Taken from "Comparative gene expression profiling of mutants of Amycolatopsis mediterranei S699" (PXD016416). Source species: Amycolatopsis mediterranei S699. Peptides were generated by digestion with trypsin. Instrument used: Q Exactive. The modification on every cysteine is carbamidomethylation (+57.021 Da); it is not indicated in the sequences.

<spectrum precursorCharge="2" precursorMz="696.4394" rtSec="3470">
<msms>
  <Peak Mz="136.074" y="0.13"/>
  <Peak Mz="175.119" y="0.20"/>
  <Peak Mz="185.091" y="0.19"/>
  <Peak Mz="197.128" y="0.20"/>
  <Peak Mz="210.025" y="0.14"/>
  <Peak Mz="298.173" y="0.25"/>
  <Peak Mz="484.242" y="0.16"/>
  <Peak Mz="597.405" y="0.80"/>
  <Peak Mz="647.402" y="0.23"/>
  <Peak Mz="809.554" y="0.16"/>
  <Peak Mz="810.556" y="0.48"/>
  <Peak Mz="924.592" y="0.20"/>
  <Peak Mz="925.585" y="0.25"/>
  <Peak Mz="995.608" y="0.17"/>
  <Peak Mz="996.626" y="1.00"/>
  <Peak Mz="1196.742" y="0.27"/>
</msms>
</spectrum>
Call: VPSLADLVPIVLR, probability 90%
Elemental formula: C65H114N16O17 | Error: +6.8 ppm | Share of listed intensity explained: 44% | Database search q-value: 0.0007 | Protein's organism: Amycolatopsis mediterranei | Residues the ladder does not order: V1-P2, S3-L4, L7-V8, P9-L12
Ion assignments: 597.405 [y5], 298.173 [PSL internal], 175.119 [y1], 197.128 [b2], 924.592 [y8], 995.608 [y9], 484.242 [PSLAD internal], 809.554 [y7]